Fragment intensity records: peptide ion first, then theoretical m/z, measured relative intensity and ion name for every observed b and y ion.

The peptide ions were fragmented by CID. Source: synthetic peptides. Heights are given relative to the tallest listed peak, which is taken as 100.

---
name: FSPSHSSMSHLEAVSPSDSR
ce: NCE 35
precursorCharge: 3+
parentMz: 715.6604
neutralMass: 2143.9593
mz_array: [232.6086, 235.1077, 262.1510, 278.6294, 322.1454, 332.1605, 374.1852, 377.1779, 419.1925, 431.1816, 464.2100, 474.2251, 543.2271, 556.2514, 561.2627, 599.2966, 599.7691, 643.2834, 648.2947, 664.2904, 699.8090, 708.3328, 730.3155, 747.3632, 749.3432, 751.8488, 792.8592, 795.3649, 818.4003, 841.3856, 861.3560, 863.8943, 942.4150, 947.4429, 948.3880, 955.9367, 999.4527, 1060.5270, 1085.4469, 1198.5310, 1284.6179, 1327.5736, 1415.6583, 1497.6791, 1584.7111]
intensity_array: [2, 5, 42, 2, 2, 6, 3, 3, 6, 8, 11, 11, 35, 10, 70, 43, 43, 22, 100, 50, 75, 20, 4, 46, 82, 22, 12, 23, 46, 10, 4, 19, 78, 52, 14, 55, 16, 19, 7, 1, 8, 2, 1, 2, 2]
ann: ["y4^2", "b2", "y2", "b5^2", "b6^2", "b3", "y7^2", "y3", "b4", "b8^2", "y4", "y9^2", "b10^2", "b5", "y5", "y11^2", "b11^2", "b6", "y6", "b12^2", "b13^2", "y13^2", "b7", "y7", "b14^2", "y14^2", "b15^2", "y15^2", "y8", "b16^2", "b8", "y16^2", "b18^2", "y9", "b9", "y18^2", "y19^2", "y10", "b10", "b11", "y12", "b12", "y13", "b14", "b15"]

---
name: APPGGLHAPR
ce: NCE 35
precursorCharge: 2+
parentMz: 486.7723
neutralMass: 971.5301
mz_array: [169.0972, 175.1190, 266.1499, 272.1717, 297.1795, 323.1714, 343.2088, 351.1901, 354.2010, 380.1928, 402.7274, 451.2538, 480.2677, 493.2769, 593.3518, 630.3358, 650.3733, 701.3729, 707.3947, 798.4257, 804.4475, 901.5002]
intensity_array: [15, 29, 3, 14, 1, 3, 20, 1, 4, 5, 82, 90, 20, 3, 3, 13, 4, 11, 6, 58, 100, 1]
ann: ["b2", "y1", "b3", "y2", "y5^2", "b4", "y3", "b8^2", "y7^2", "b5", "y8^2", "y9^2", "y4", "b6", "y5", "b7", "y6", "b8", "y7", "b9", "y8", "y9"]

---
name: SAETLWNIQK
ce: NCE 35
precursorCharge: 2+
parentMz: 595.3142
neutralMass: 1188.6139
mz_array: [275.1714, 288.1190, 388.2554, 389.1667, 401.2345, 451.7584, 502.2508, 502.2984, 516.2797, 551.7982, 688.3301, 688.3777, 801.4617, 802.3730, 902.5094, 915.4570, 1031.5520, 1043.5156, 1102.5891]
intensity_array: [5, 5, 6, 6, 1, 1, 57, 57, 18, 1, 100, 100, 17, 7, 22, 10, 8, 19, 1]
ann: ["y2", "b3", "y3", "b4", "y6^2", "y7^2", "b5", "y4", "y8^2", "y9^2", "b6", "y5", "y6", "b7", "y7", "b8", "y8", "b9", "y9"]